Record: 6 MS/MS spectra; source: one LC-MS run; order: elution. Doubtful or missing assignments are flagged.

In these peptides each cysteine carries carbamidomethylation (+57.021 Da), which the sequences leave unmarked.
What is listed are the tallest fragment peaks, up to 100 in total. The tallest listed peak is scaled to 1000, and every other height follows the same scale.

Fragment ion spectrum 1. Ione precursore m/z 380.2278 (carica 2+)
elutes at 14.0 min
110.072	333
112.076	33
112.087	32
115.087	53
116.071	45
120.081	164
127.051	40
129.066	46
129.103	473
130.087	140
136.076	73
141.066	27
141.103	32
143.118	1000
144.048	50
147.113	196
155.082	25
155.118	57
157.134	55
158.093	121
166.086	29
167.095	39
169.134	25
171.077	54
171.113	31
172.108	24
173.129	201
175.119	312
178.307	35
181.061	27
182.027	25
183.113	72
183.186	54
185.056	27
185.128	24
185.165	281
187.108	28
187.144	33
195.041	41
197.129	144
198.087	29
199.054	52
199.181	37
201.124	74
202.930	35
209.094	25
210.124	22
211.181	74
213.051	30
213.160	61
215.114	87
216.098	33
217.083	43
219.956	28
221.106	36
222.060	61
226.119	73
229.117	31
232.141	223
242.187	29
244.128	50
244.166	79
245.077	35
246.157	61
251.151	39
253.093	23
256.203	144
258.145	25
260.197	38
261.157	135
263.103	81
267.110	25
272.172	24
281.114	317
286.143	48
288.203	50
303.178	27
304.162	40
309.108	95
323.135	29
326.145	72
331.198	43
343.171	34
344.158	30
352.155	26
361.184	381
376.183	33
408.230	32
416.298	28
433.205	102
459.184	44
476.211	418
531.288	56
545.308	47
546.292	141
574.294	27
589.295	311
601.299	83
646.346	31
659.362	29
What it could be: {"VILGDNK isolated at M+1": "90%"}
Marked peaks: 147.11 y1, 261.16 y2, 376.18 y3, 433.21 y4, 546.29 y5, 213.16 b2, 129.10 y1-H2O, 130.09 y1-NH3, 244.13 y2-NH3, 185.17 a2

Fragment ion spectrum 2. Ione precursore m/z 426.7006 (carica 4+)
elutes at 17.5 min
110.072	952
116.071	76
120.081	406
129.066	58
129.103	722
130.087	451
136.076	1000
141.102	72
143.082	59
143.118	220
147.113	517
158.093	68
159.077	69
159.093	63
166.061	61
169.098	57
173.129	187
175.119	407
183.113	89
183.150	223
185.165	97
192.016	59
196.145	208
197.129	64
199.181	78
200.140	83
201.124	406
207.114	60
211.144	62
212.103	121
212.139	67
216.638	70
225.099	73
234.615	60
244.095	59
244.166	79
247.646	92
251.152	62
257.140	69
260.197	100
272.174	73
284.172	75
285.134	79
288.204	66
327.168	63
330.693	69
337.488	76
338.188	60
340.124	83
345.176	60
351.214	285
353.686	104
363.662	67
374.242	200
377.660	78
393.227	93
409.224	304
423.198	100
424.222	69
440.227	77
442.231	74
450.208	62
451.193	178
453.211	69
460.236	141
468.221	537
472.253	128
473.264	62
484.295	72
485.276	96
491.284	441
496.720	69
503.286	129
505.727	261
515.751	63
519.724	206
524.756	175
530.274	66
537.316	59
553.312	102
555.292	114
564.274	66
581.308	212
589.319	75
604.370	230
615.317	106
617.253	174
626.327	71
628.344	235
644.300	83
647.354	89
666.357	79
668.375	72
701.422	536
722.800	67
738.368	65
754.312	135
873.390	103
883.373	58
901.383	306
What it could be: {"[Formyl]-TDKEDHFHYEGGIK": "85%"}
Marked peaks: 147.11 y1, 260.20 y2, 374.24 y4, 503.29 y5, 666.36 y6, 617.25 b5, 754.31 b6, 377.66 b6++, 901.38 b7, 451.19 b7++, 519.72 b8++, 722.80 b12++, 129.10 y1-H2O, 130.09 y1-NH3, 485.28 y5-H2O, 883.37 b7-H2O, 345.18 a3, 873.39 a7, 244.10 internal-EGG, 110.07 H immonium, 120.08 F immonium, 136.08 Y immonium

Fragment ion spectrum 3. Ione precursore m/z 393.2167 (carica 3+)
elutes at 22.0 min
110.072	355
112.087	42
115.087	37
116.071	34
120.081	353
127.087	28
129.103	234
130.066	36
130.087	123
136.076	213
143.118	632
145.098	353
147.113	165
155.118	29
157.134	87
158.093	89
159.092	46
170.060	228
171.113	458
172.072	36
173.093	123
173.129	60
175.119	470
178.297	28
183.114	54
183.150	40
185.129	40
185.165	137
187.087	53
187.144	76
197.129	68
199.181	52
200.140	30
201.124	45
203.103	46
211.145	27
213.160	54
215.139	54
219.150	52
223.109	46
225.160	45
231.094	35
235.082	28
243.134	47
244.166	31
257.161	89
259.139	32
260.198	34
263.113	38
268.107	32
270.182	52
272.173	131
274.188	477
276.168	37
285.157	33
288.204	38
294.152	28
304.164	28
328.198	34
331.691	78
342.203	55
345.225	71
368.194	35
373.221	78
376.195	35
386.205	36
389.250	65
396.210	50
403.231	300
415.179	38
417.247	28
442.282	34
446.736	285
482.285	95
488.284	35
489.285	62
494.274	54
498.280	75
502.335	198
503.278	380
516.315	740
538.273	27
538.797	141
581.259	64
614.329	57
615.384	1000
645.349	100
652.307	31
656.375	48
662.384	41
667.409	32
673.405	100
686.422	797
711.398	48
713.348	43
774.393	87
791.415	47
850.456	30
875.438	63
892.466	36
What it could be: none found

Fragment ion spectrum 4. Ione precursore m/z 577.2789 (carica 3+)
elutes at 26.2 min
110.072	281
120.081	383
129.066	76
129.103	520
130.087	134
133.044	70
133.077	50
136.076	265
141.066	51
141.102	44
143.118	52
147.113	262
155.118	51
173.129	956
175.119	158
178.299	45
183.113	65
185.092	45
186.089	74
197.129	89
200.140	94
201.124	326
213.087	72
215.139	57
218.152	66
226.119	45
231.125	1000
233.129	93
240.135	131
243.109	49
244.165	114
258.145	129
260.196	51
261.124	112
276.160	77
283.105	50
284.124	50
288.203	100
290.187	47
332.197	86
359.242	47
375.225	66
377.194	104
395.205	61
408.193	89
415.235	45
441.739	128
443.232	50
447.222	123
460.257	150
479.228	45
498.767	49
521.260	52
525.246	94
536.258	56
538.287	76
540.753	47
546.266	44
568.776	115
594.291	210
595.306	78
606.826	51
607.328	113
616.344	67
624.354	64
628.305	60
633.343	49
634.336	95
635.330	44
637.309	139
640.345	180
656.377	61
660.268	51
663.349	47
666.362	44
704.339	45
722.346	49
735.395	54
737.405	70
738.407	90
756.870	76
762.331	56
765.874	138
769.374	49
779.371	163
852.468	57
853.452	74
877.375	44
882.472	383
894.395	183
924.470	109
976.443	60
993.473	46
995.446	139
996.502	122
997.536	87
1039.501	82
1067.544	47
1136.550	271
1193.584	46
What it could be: {"KAPYFQTN[Deamidated]GQFDNAK": "99%"}
Marked peaks: 147.11 y1, 218.15 y2, 332.20 y3, 447.22 y4, 594.29 y5, 722.35 y6, 779.37 y7, 894.40 y8, 995.45 y9, 200.14 b2, 460.26 b4, 607.33 b5, 735.40 b6, 1136.55 b10, 568.78 b10++, 129.10 y1-H2O, 130.09 y1-NH3, 201.12 y2-NH3, 704.34 y6-H2O, 877.38 y8-NH3, 183.11 b2-NH3, 443.23 b4-NH3, 408.19 internal-PYF, 479.23 internal-APYF, 120.08 F immonium, 136.08 Y immonium

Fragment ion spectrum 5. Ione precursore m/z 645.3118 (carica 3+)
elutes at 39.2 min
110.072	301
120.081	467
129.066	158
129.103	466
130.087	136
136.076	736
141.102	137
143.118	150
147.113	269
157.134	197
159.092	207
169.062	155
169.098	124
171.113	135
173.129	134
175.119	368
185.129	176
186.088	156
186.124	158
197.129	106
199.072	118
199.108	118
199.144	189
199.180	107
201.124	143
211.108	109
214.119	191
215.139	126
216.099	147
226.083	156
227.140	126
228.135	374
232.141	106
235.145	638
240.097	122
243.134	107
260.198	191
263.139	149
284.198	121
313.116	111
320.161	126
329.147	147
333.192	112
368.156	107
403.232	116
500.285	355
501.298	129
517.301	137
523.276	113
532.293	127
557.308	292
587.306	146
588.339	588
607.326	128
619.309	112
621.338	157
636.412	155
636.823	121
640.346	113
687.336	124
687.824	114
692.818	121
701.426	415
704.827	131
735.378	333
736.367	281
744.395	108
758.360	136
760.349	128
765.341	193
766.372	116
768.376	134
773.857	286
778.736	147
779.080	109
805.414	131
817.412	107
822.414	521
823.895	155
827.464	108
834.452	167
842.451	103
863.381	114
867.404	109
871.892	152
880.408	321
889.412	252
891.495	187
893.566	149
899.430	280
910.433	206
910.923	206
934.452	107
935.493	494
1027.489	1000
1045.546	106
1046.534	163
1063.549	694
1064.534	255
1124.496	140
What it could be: {"ISCVVHLGDGEFTDVER isolated at M+1": "75%"}
Marked peaks: 175.12 y1, 403.23 y3, 619.31 y5, 766.37 y6, 1124.50 y10, 687.82 y12++, 910.43 y16++, 201.12 b2, 173.13 a2, 110.07 H immonium, 120.08 F immonium

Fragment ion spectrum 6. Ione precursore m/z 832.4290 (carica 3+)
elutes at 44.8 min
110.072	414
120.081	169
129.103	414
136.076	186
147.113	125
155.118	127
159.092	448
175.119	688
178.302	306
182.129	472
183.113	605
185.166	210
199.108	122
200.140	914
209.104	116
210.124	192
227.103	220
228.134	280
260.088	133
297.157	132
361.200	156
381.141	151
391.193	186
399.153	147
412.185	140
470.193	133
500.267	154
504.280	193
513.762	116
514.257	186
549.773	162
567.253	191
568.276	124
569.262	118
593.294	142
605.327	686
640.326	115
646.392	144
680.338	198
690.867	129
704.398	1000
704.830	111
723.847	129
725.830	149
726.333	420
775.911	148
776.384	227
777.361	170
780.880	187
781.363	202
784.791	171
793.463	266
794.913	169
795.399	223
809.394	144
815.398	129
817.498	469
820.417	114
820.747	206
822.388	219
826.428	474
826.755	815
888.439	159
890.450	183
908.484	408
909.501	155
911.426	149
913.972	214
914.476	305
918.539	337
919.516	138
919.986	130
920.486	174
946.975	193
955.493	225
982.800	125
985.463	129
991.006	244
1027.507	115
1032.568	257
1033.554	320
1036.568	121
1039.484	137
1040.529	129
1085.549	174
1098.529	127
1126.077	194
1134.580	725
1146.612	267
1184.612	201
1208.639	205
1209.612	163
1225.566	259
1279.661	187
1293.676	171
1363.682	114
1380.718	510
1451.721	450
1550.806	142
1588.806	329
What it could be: not identified

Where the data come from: Cleaved with trypsin. Acquired on Orbitrap Fusion Lumos with HCD.